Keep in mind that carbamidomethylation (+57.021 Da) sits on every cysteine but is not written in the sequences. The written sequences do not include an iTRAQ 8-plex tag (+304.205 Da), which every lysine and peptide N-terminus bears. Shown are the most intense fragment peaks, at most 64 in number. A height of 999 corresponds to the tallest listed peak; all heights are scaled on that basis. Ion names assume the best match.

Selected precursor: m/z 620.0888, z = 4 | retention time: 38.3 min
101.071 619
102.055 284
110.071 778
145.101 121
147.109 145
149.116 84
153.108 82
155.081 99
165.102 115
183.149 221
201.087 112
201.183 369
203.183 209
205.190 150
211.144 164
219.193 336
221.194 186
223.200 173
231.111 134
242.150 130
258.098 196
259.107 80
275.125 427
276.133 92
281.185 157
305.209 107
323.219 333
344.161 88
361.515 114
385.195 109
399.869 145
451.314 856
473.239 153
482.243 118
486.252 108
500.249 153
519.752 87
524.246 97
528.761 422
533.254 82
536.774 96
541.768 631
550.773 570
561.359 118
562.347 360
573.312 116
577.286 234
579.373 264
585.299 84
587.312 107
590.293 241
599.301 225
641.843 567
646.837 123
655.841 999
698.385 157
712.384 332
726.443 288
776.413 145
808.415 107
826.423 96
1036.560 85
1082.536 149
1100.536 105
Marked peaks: 451.314 y1, 579.373 y2, 726.443 y3, 500.249 b6 2+, 1100.536 b7, 550.773 b7 2+, 599.301 b8 2+, 399.869 b8 3+, 655.841 b9 2+, 712.384 b10 2+, 776.413 b11 2+, 562.347 y2-NH3, 1036.560 y6-H2O, 1082.536 b7-H2O, 541.768 b7-H2O 2+, 590.293 b8-H2O 2+, 646.837 b9-H2O 2+, 183.149 int(PL-CO), 201.087 int(AE), 211.144 int(PL), 242.150 int(LQ), 276.133 int(FQ), 101.071 imm(Q), 102.055 imm(E), 110.071 imm(H), 305.209 whole tag
Interpretation: HHGSEFTPLLQAEFQK [near certain, 99%]
Modifications: only the fixed ones
Monoisotopic mass: 2476.3324 Da
Error: -2.5 ppm
Share of listed intensity explained: 56%
Precursor neutral mass: 2476.326 Da
Residues the ladder does not order: H1-F6, A12-E13

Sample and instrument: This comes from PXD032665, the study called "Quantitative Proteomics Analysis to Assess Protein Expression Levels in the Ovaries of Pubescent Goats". Sampled organism(s): Capra hircus. Sample conditions: strain: Anhui white goat; material: ovary; itraq mix: prepubertal and pubertal ovaries. Proteins were proteolysed with trypsin. Instrument = Q Exactive HF.